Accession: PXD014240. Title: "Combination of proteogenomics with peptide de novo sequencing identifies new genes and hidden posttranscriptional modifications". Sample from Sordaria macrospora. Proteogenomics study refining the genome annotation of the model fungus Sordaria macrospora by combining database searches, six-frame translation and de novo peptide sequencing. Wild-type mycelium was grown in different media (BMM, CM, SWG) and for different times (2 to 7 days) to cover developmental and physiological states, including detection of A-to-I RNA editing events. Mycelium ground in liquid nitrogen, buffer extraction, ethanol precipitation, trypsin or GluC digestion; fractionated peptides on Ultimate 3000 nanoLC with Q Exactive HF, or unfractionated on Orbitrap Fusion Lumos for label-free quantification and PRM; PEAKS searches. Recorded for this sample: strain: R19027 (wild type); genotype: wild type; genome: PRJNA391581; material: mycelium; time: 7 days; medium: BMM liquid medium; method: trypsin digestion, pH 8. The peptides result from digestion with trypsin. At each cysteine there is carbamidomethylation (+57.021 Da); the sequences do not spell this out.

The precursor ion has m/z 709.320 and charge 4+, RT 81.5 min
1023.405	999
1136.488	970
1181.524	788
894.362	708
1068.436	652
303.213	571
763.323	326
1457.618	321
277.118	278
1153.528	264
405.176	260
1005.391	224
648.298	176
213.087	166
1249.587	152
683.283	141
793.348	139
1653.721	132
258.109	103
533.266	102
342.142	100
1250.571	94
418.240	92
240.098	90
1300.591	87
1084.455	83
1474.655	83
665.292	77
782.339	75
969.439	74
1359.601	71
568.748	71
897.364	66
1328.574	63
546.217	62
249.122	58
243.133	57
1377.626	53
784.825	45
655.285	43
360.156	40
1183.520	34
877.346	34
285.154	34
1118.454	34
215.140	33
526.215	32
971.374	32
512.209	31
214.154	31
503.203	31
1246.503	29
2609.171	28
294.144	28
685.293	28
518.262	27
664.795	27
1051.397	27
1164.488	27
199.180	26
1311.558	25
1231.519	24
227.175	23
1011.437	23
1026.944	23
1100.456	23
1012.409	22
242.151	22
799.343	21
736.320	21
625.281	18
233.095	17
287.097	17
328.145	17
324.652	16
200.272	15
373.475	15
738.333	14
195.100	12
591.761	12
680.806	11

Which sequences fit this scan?
PDFGEHVDNGIFEQILEMDDDDKR
Confidence in the match: almost certain

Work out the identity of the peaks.
199.180 (int IL-CO); 213.087 (b2); 214.154 (int QI-CO); 215.140 (int LE-CO); 227.175 (int IL); 240.098 (int EQ-H2O); 242.151 (int QI); 243.133 (int LE); 249.122 (int FE-CO); 258.109 (int EQ); 277.118 (int FE); 285.154 (int NGI); 287.097 (int DNG); 303.213 (y2); 324.652 (y5^2+); 342.142 (b6^2+); 360.156 (b3); 405.176 (int FEQ); 418.240 (y3); 503.203 (y8-H2O^2+); 512.209 (y8^2+); 518.262 (int IFEQ); 526.215 (b10-NH3^2+); 533.266 (y4); 546.217 (b5); 568.748 (y9^2+); 625.281 (y10^2+); 648.298 (y5); 655.285 (a6); 664.795 (b12^2+); 680.806 (y11-NH3^2+); 683.283 (b6); 763.323 (y6); 782.339 (b7); 784.825 (b14-NH3^2+); 793.348 (b14^2+); 877.346 (y7-NH3); 894.362 (y7); 897.364 (b8); 969.439 (y16^2+); 1005.391 (y8-H2O); 1011.437 (b9); 1023.405 (y8); 1026.944 (y17^2+); 1051.397 (b10-NH3); 1068.436 (b10); 1136.488 (y9); 1153.528 (a11); 1164.488 (b11-NH3); 1181.524 (b11); 1249.587 (y10); 1300.591 (a12); 1311.558 (b12-NH3); 1328.574 (b12); 1359.601 (y11-H2O); 1377.626 (y11); 1457.618 (b13); 1653.721 (y13)

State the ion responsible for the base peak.
The peak at m/z 1023.405 is y8: the last 8 residues (EMDDDDKR), charge 1+.

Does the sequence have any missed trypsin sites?
The count is 1, after K23.